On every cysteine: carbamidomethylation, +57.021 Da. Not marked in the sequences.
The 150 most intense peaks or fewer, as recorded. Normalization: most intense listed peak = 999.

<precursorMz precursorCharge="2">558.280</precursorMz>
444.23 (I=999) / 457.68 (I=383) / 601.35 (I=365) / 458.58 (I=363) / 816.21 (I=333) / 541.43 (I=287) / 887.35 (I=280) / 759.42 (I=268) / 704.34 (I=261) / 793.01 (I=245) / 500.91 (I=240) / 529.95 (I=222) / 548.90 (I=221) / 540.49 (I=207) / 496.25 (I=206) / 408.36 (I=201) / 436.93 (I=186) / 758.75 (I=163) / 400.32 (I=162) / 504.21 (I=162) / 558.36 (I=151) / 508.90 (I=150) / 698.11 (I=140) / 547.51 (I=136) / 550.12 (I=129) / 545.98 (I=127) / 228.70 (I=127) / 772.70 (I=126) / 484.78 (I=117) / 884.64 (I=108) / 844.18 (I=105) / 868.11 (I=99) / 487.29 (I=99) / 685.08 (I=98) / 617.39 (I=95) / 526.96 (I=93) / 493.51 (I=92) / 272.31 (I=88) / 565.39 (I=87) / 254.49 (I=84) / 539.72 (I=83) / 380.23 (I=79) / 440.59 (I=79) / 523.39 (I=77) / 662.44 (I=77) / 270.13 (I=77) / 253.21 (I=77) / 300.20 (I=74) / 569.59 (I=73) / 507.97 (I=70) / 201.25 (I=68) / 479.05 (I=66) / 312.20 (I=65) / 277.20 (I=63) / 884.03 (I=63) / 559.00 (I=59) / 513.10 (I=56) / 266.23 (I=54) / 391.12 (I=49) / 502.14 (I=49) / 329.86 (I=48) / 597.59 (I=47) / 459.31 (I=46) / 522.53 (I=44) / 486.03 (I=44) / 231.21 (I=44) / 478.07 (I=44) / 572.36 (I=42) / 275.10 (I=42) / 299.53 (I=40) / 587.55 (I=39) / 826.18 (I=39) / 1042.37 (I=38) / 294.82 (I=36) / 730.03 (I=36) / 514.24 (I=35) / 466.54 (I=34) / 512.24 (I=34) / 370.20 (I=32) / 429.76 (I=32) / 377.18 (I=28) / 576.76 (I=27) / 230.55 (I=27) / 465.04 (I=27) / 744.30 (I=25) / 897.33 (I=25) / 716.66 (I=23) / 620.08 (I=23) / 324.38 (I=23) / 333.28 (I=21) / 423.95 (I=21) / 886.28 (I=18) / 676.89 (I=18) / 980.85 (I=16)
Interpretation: DLAGPDFQPR
Assignment confidence: high, 99%
Modified residues: none; Intensity explained: 26%; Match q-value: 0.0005; Protein: GTPase HflX (hflX, A0A2T5IKH8); Species: Trichococcus patagoniensis; Measured neutral mass: 1114.545 Da; Stretches of unproven order: Q8-R10
Fragment assignments: 201.25 a2, 272.31 y2 or a3, 300.20 b3, 400.32 y3, 444.23 y8^2+, 500.91 y9^2+, 547.51 y4, 662.44 y5, 759.42 y6, 816.21 y7, 887.35 y8

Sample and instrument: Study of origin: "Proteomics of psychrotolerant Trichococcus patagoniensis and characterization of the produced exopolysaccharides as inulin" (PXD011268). This sample is of Trichococcus patagoniensis origin. Conditions of this sample: strain: DSM 18806T; material: cells; treatment: growth at 30 °C; extract: French press lysate, in-gel tryptic digest; fraction: gel slice b. Digestion: trypsin. Instrument: LTQ Orbitrap, CID. Fragments were measured at unit resolution, so match them within 0.5 m/z.